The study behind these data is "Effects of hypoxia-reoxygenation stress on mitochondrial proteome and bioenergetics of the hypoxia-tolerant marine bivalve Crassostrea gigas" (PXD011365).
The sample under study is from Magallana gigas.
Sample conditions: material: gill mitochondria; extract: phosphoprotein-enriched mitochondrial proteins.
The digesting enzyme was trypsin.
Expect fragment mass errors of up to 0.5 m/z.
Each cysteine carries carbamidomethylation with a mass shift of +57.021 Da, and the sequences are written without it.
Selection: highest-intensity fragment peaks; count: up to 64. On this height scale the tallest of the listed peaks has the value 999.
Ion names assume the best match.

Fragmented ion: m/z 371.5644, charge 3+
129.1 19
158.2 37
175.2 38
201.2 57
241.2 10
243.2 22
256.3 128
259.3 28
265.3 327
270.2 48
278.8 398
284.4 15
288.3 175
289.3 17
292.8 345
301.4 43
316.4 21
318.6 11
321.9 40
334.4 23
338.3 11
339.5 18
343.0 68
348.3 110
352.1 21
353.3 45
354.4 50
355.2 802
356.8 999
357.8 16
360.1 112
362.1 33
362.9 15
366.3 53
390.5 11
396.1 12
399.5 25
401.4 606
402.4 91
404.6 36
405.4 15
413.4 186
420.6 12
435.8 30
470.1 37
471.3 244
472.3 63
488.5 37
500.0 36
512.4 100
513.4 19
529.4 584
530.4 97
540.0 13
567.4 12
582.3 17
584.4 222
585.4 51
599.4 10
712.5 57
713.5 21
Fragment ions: y1 +R at 175.2, y2 +L at 288.3, y3 +I at 401.4, y3++ at 201.2, y4 +Q at 529.4, y4++ at 265.3, y5++ +L at 321.9, y7++ +DL at 435.8, y8++ +K at 500.0, b2 +NK at 243.2, b4 +DL at 471.3, b5 +L at 584.4, b5++ at 292.8, b6 +Q at 712.5, b6++ at 356.8, b7++ +I at 413.4, b8++ +L at 470.1, y4-NH3 at 512.4, y4-H2O++ at 256.3, y3 M+1 at 402.4, b4 M+1 at 472.3, y4-NH3 M+1 at 513.4, y4 M+1 at 530.4, b5 M+1 at 585.4, b6 M+1 at 713.5
Peptide call: NKDLLQILR (99%)
Modified residues: none | Precursor error: +0.0 ppm | Explained intensity: 67% | Cleavages seen: 7 of 8 | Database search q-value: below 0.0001 | Residues whose order the peaks leave open: D3-L4